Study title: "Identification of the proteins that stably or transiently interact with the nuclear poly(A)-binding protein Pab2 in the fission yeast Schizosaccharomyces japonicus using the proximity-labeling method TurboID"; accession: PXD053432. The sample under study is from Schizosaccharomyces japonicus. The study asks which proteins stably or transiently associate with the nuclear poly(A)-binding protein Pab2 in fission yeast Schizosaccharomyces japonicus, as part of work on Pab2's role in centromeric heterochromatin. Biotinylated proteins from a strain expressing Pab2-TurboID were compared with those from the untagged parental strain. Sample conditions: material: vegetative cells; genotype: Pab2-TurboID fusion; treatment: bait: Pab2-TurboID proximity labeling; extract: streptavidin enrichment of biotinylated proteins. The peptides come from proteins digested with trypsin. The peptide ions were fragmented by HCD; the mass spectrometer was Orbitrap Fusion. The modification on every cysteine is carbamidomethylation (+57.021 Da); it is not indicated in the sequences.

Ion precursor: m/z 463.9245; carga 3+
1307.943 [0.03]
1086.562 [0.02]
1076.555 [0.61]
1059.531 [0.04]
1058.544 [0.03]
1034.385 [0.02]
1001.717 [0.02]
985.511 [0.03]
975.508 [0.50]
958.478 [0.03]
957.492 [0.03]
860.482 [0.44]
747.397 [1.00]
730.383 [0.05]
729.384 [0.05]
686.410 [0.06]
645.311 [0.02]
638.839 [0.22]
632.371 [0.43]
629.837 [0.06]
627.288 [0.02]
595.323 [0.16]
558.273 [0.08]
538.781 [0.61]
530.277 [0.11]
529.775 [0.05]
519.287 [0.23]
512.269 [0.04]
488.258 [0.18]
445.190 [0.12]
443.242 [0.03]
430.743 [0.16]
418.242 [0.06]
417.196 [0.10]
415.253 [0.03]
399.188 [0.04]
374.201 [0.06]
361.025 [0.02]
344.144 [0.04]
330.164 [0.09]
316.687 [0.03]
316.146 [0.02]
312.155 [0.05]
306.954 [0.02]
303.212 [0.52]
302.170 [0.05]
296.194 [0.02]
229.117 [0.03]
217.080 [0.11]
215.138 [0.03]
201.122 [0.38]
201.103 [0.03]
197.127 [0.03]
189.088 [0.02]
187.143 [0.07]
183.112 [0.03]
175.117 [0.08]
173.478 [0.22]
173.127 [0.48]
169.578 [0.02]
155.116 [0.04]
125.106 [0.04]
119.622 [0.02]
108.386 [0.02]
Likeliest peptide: LSITDIDLTDKR
Assignment confidence: 99%
Modifications: none; Elemental formula: C59H104N16O22; Precursor error: +0.4 ppm; Intensity explained: 89%; Protein match: Phosphoglycerate kinase (pgk1, B6K4U7)
Fragment ions: y1 +R = 175.117; y2 +K = 303.212; y3 +D = 418.242; y4 +T = 519.287; y5 +L = 632.371; y5++ = 316.687; y6 +D = 747.397; y6++ = 374.201; y7 +I = 860.482; y7++ = 430.743; y8 +D = 975.508; y8++ = 488.258; y9 +T = 1076.555; y9++ = 538.781; y10++ +I = 595.323; y11++ +S = 638.839; b2 +LS = 201.122; b4 +IT = 415.253; b5 +D = 530.277; y6-H2O = 729.384; y8-H2O = 957.492; y8-NH3 = 958.478; y9-H2O = 1058.544; y9-NH3 = 1059.531; y9-H2O++ = 529.775; y11-H2O++ = 629.837; b2-H2O = 183.112; b3-H2O = 296.194; b5-H2O = 512.269; a2 = 173.127; int. IT-CO = 187.143; int. TD-CO = 189.088; int. IT-H2O = 197.127; int. IT = 215.138; int. TD = 217.080; int. DI = 229.117; int. SIT = 302.170; int. ITD-H2O = 312.155; int. ITD = 330.164; int. DID = 344.144; int. SITD = 417.196; int. TDID = 445.190